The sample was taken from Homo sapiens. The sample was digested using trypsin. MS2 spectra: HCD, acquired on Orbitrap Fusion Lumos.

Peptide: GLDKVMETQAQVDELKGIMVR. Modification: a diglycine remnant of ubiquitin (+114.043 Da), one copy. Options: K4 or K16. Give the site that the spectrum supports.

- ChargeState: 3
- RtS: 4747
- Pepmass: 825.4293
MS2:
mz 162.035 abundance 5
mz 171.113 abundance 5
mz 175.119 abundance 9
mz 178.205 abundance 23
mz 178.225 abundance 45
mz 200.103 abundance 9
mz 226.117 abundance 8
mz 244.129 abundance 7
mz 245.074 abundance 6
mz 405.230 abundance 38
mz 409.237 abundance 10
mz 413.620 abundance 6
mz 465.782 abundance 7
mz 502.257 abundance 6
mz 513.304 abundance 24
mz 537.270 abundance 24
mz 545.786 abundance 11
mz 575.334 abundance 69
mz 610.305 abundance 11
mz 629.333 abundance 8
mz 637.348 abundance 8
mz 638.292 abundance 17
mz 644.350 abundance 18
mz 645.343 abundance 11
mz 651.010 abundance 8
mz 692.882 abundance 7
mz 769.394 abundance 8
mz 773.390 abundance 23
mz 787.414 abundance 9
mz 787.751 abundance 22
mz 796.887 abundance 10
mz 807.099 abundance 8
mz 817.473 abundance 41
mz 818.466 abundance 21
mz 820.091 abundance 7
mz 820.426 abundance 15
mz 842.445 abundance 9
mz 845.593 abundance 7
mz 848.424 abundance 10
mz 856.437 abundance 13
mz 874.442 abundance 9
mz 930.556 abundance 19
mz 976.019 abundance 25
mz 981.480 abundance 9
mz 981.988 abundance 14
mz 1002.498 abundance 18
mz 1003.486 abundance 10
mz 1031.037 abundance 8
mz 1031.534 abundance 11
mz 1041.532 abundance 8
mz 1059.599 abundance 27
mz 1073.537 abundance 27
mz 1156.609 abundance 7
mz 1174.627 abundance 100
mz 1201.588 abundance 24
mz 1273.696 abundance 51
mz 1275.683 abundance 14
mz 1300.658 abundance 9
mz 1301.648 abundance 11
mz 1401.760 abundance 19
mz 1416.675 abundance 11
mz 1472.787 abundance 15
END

What is seen for y6 at 817.473, y9 at 1174.627 and y10 at 1273.696 fits K16 and does not fit K4. The modification lies on K16, hence GLDKVMETQAQVDELK[+114.0429]GIMVR.

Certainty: very high
Peak assignments: 171.113 -> b2, 175.119 -> y1, 200.103 -> int(QA), 244.129 -> int(DK), 405.230 -> y3, 409.237 -> y6^2+, 465.782 -> y7^2+, 513.304 -> b5, 537.270 -> b10^2+, 575.334 -> y5, 637.348 -> y10^2+, 644.350 -> b6, 773.390 -> b7, 817.473 -> y6, 842.445 -> y14-H2O^2+, 874.442 -> b8, 930.556 -> y7, 1002.498 -> b9, 1031.037 -> y17^2+, 1031.534 -> y17^2+ M+1, 1059.599 -> y8, 1073.537 -> b10, 1156.609 -> y9-H2O, 1174.627 -> y9, 1201.588 -> b11, 1273.696 -> y10, 1300.658 -> b12, 1401.760 -> y11, 1472.787 -> y12